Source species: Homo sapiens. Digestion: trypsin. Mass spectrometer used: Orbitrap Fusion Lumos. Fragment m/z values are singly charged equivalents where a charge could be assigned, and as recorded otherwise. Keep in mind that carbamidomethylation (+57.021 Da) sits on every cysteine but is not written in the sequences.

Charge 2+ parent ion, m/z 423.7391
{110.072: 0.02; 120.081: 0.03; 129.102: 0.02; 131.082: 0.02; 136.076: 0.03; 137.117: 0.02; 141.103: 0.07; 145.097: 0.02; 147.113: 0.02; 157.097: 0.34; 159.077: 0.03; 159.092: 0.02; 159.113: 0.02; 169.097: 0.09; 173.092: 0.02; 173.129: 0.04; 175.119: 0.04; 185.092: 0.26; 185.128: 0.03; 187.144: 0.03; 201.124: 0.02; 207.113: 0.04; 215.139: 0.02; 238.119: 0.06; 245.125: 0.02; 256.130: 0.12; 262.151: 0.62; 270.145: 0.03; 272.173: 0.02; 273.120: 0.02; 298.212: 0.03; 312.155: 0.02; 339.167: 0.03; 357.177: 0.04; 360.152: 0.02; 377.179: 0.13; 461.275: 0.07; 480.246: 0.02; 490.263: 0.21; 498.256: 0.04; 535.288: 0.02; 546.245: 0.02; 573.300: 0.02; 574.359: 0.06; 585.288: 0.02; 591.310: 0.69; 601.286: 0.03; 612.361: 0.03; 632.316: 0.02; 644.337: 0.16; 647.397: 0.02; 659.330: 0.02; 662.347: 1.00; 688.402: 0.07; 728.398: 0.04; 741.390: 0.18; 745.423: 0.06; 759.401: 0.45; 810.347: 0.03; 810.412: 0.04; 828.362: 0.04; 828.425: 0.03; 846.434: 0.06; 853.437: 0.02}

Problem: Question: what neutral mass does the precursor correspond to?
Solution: Subtract 1.00728 from the m/z and multiply the result by 2: 845.464 Da.

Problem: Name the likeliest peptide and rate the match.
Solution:
#1 TGNLYLR(+10), near certain, 99%

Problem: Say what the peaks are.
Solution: {"131.082": "a2", "136.076": "immonium Y", "159.077": "b2", "185.128": "y1", "245.125": "a3", "273.120": "b3", "298.212": "y2", "461.275": "y3", "574.359": "y4", "644.337": "b6-H2O", "662.347": "b6", "688.402": "y5", "728.398": "y6-NH3", "745.423": "y6"}

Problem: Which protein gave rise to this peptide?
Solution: Gamma-interferon-inducible lysosomal thiol reductase (IFI30, P13284), residues 45 to 51.

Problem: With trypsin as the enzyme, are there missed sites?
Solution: No missed sites.

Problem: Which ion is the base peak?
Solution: m/z 662.347: b6, the first 6 residues (TGNLYL), charge 1+.